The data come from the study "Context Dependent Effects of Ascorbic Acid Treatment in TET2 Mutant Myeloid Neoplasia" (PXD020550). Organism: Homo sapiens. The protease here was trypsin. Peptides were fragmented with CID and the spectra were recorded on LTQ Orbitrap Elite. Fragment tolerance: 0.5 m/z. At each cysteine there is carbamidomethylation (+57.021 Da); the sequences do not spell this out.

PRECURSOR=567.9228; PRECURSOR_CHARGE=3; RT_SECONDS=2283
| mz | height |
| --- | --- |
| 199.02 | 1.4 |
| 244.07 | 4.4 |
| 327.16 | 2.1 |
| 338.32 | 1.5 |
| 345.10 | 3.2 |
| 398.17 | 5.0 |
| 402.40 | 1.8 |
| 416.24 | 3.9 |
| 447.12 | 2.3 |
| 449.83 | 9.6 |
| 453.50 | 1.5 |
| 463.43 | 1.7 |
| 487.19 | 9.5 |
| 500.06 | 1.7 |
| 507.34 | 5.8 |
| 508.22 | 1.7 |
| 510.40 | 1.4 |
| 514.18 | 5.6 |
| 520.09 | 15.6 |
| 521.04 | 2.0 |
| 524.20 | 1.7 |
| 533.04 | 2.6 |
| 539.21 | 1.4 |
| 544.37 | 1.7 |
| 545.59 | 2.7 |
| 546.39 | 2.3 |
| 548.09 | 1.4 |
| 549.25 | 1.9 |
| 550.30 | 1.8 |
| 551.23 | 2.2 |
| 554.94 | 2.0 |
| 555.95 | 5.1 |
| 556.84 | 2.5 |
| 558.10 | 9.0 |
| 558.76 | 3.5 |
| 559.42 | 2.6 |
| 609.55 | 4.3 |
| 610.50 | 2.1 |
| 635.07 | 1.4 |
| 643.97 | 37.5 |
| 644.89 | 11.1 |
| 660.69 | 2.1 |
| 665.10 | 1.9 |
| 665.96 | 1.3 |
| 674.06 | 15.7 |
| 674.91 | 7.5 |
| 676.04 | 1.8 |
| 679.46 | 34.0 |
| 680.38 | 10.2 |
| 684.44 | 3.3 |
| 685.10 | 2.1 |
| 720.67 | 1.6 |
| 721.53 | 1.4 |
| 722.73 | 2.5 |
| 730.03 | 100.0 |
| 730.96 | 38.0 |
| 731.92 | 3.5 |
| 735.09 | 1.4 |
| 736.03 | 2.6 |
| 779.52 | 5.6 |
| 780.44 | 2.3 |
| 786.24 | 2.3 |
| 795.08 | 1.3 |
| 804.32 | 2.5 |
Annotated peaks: 244.07 [b3] | 327.16 [b4-H2O] | 398.17 [b5-H2O] | 416.24 [b5] | 449.83 [y7 2+] | 487.19 [y12 3+] | 507.34 [y8 2+] | 520.09 [y4 or y13 3+] | 558.10 [b6-H2O] | 643.97 [y10 2+] | 679.46 [y11 2+] | 730.03 [y12 2+] | 779.52 [y13 2+] | 804.32 [b8]
Peptide call: SGVTACLDFCAHAHR
Probability correct: 99%
PTMs: only the fixed ones | Elemental formula: C70H108N24O22S2 | Monoisotopic mass: 1700.7511 Da | Matched intensity: 57% | Bonds covered: 6 of 14 | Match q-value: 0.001 | Protein: Methylcytosine dioxygenase TET2 (TET2, Q6N021) | Taxon: Homo sapiens | Precursor neutral mass: 1700.747 Da | Cleavage: one end was not made by the enzyme | Residues whose order the peaks leave open: S1-G2, C6-L7, F9-R15